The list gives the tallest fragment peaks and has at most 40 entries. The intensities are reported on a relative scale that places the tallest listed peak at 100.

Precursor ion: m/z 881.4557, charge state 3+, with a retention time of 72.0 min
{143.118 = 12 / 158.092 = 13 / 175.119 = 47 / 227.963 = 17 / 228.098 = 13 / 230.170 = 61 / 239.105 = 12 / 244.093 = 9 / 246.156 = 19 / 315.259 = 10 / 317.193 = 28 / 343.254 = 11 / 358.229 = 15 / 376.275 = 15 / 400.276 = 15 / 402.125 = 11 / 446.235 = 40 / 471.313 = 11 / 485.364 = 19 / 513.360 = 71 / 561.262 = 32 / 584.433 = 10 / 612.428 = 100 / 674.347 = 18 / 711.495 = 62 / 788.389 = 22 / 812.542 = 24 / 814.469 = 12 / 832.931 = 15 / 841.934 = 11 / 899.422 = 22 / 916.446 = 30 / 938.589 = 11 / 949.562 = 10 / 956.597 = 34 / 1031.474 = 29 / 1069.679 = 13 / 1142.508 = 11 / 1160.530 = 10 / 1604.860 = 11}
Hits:
1. (tmt)-LGLVVTSGLGDNQQDQNLDEAAR (very high, 99%)
PTMs: a TMT 6/10/11-plex tag on the N-terminus
Molecular formula: C107[13C]4H185N32[15N]O41
Calculated mass: 2641.3510 Da
Precursor error: -2.2 ppm
Bonds covered: 17 of 22
Protein's organism: Drosophila melanogaster
Neutral mass: 2641.345 Da
Residues whose order the peaks leave open: S7-G8, G10-Q14
Explained peaks: 158.092 [y1-17], 175.119 [y1], 230.170 [intact tag], 244.093 [int(QD)], 246.156 [y2], 315.259 [a1], 317.193 [y3], 343.254 [b1], 400.276 [b2], 446.235 [y4], 485.364 [a3], 513.360 [b3], 561.262 [y5], 584.433 [a4], 612.428 [b4], 674.347 [y6], 711.495 [b5], 788.389 [y7], 812.542 [b6], 899.422 [y8-17], 916.446 [y8], 938.589 [b8-18], 956.597 [b8], 1031.474 [y9], 1069.679 [b9], 1142.508 [y10-17]

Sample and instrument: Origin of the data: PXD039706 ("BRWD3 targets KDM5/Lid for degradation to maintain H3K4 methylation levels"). Sample organism: Drosophila melanogaster. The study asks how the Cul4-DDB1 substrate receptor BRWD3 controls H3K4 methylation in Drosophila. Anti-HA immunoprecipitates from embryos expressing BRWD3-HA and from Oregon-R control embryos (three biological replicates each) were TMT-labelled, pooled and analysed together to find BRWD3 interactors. Recorded for this sample: material: embryos; time: 18-24 h after egg laying; extract: anti-HA immunoprecipitation; mixed conditions: BRWD3-HA IP and Oregon-R control IP, 3 replicates each. Peptides were produced with trypsin as the protease. Fragmentation by HCD; spectra measured on Orbitrap Fusion.